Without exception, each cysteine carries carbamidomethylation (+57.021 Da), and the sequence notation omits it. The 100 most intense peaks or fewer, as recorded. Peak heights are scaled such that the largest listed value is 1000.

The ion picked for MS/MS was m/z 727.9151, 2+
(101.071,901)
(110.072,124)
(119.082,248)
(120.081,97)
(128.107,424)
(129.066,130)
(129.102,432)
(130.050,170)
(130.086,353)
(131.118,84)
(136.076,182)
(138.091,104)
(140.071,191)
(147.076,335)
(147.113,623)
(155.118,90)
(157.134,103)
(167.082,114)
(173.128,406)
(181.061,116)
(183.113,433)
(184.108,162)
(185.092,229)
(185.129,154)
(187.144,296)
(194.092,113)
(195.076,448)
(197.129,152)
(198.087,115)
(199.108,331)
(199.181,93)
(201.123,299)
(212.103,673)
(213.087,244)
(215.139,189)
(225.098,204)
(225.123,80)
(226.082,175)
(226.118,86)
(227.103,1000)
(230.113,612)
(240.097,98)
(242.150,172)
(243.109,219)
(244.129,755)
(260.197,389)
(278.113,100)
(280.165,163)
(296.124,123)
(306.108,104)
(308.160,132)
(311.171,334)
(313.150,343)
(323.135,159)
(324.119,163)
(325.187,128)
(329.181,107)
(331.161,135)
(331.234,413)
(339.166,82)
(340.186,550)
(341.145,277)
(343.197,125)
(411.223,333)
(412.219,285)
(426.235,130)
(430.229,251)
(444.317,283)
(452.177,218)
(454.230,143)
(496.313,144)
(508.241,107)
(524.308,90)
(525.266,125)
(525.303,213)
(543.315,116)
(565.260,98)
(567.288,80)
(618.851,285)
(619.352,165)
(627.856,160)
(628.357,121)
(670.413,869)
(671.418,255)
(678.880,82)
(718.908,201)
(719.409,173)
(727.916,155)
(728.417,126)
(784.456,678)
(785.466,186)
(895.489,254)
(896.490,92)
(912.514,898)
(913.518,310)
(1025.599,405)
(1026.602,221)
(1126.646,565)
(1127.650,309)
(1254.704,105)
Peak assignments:
147.113: y1
260.197: y2
331.234: y3
444.317: y4
670.413: y6
784.456: y7
912.514: y8
1025.599: y9
1126.646: y10
1254.704: y11
627.856: y11^2
201.123: b2
329.181: b3
430.229: b4
543.315: b5
129.102: y1-18
130.086: y1-17
895.489: y8-17
618.851: y11-18^2
183.113: b2-18
311.171: b3-18
412.219: b4-18
525.303: b5-18
173.128: a2
718.908: p-18^2
727.916: p^2
313.150: internal-TQT-18
323.135: internal-NPE-18
325.187: internal-QTL-18
331.161: internal-TQT
340.186: internal-PEL
341.145: internal-NPE
343.197: internal-QTL
411.223: internal-PELA
454.230: internal-NPEL
524.308: internal-PELAL
101.071: imm Q
619.352: y11-18^2 iso1
628.357: y11^2 iso1
671.418: y6 iso1
719.409: p-18^2 iso1
728.417: p^2 iso1
785.466: y7 iso1
896.490: y8-17 iso1
913.518: y8 iso1
1026.602: y9 iso1
1127.650: y10 iso1
Plausible peptides: {"VTQTLQNPELALK": "99%"}
Modified residues: none
Chemical formula: C64H111N17O21
Precursor error: +1.1 ppm
Matched intensity: 57%
Bond coverage: 10 of 12
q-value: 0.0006
Precursor neutral mass: 1453.816 Da

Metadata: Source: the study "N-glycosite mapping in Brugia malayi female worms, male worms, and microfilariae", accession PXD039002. The sample was obtained from Brugia malayi. The sample: material: microfilariae; time: microfilariae; treatment: PNGase F deglycosylation in 18O water; extract: total tryptic peptides (no enrichment). Proteolytic enzyme: trypsin. These are HCD spectra acquired on Q Exactive.